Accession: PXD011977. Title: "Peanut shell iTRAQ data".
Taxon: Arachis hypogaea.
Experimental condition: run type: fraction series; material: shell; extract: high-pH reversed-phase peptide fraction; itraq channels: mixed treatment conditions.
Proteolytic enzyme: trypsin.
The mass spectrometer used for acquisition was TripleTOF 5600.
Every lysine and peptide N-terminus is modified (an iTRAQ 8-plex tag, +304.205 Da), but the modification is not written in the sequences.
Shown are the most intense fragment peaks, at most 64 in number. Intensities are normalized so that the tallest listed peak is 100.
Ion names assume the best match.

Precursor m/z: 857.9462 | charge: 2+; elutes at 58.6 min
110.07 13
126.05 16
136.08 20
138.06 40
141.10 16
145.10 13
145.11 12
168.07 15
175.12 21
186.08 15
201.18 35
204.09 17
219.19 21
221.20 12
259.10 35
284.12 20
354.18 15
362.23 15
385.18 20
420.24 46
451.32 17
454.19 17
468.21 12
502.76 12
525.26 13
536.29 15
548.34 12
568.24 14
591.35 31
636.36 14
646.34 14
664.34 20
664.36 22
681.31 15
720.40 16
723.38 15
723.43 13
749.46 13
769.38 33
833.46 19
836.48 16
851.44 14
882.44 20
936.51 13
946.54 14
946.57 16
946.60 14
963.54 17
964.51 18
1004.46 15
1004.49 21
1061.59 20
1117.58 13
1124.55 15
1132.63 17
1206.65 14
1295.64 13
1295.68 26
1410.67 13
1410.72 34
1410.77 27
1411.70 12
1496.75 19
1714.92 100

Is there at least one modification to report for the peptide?
No, there is none to report.

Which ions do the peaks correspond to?
ion	m/z
y1	175.12
y5	591.35
y6	720.40
y8	946.57
y9	1061.59
y10	1132.63
y11	1295.68
b1	420.24
b4	769.38
b5	882.44
b7	1124.55
p	1714.92
imm. Y	136.08

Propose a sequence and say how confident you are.
DYADILEFLVGR
P(correct): 0.99